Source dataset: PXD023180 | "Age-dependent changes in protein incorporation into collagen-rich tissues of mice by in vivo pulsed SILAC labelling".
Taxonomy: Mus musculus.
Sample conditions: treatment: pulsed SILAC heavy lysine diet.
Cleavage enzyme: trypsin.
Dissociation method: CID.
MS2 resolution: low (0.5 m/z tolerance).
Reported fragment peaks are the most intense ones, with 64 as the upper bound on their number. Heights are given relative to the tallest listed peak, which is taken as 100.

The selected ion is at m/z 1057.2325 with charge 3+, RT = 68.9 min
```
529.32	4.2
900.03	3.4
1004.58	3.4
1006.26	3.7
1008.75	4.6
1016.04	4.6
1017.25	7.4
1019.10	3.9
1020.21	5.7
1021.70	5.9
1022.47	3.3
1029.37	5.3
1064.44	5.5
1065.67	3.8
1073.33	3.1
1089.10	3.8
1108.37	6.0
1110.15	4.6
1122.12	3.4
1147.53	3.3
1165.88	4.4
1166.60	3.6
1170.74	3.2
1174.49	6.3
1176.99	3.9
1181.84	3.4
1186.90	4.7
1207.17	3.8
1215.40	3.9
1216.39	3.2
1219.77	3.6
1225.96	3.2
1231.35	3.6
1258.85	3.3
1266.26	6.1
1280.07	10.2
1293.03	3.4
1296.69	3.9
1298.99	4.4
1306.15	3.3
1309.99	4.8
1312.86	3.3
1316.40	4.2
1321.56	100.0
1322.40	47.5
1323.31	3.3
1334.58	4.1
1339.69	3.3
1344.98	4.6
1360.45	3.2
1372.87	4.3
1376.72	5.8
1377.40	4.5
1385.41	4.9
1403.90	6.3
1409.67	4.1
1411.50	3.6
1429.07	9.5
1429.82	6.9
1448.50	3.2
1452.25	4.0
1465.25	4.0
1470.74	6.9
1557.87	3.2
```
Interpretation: ELASQPDVDGFLVGGASLK(+6)PEFVDIINAK(+6)Q, probability 0.55 or anything else, probability 0.45
Explained peaks:
- b5, 529.32
- y17 2+, 900.03
- y19 2+, 1006.26
- y21 2+, 1108.37
- y23 2+, 1215.40
- y11, 1280.07
- y25 2+, 1321.56
- y26 2+, 1385.41
- y27 2+, 1429.07